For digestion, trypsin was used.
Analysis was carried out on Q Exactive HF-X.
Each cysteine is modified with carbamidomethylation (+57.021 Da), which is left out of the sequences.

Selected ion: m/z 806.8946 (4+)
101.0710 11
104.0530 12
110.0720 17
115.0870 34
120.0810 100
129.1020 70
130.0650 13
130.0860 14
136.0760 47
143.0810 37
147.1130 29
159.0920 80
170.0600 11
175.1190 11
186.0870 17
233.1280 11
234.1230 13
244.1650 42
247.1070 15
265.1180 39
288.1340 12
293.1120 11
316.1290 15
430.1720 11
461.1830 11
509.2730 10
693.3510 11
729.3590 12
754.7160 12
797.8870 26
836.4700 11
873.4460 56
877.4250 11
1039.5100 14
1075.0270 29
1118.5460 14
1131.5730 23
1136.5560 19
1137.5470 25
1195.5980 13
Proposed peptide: EYWENLQIASGRPYNPSMSKPDAWGVTK - probable, 90%
Modifications: none
Share of listed intensity explained: 52%
Cleavages seen: 7 of 27
Observed mass: 3223.549 Da
Identified fragments:
101.0710 11 Imm-Q
104.0530 12 Imm-M
110.0720 17 unknown
115.0870 34 unknown
120.0810 100 unknown
129.1020 70 y1-H2O
130.0650 13 unknown
130.0860 14 y1-NH3
136.0760 47 Imm-Y
143.0810 37 unknown
147.1130 29 y1
159.0920 80 Imm-W
170.0600 11 unknown
175.1190 11 unknown
186.0870 17 unknown
233.1280 11 unknown
234.1230 13 unknown
244.1650 42 unknown
247.1070 15 unknown
265.1180 39 a2
288.1340 12 int WE-CO
293.1120 11 b2
316.1290 15 int WE
430.1720 11 int WEN
461.1830 11 b3-H2O
509.2730 10 unknown
693.3510 11 unknown
729.3590 12 unknown
754.7160 12 y21^3
797.8870 26 unknown
836.4700 11 unknown
873.4460 56 y8
877.4250 11 unknown
1039.5100 14 y19^2
1075.0270 29 y20^2
1118.5460 14 unknown
1131.5730 23 y21^2
1136.5560 19 unknown
1137.5470 25 unknown
1195.5980 13 y22^2